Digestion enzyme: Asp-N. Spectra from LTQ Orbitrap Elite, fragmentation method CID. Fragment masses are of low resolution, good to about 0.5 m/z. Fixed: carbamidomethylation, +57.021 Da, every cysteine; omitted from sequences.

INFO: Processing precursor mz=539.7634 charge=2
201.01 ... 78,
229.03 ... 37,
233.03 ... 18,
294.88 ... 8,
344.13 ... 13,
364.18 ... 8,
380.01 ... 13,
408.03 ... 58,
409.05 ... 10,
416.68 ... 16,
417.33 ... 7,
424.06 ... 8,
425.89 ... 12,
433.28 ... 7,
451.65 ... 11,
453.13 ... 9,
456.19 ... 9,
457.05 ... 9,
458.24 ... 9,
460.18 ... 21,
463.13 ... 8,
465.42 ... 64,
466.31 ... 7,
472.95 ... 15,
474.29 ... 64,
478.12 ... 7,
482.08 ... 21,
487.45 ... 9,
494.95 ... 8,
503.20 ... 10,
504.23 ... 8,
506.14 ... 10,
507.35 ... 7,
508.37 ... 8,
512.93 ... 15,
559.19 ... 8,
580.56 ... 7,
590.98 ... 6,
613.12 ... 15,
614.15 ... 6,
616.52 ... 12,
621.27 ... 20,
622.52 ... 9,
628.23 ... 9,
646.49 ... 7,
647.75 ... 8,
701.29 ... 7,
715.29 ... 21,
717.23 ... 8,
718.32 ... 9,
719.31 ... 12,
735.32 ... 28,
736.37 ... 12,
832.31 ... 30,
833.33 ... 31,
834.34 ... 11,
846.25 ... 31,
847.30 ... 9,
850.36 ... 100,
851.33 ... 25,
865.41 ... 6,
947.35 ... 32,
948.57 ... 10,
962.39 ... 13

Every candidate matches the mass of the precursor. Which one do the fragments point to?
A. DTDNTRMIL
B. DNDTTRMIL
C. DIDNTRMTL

(C)

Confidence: 0.99
Assigned peaks:
ion	m/z
a2	201.01
b2	229.03
y2	233.03
b3	344.13
y3	364.18
y7^2	425.89
b8^2	474.29
y4-NH3	503.20
b5	559.19
y5	621.27
b6	715.29
y6-NH3	718.32
y6	735.32
y6 M+1	736.37
y7-NH3	833.33
y7-NH3 M+1	834.34
b7	846.25
b7 M+1	847.30
y7	850.36
y7 M+1	851.33
b8	947.35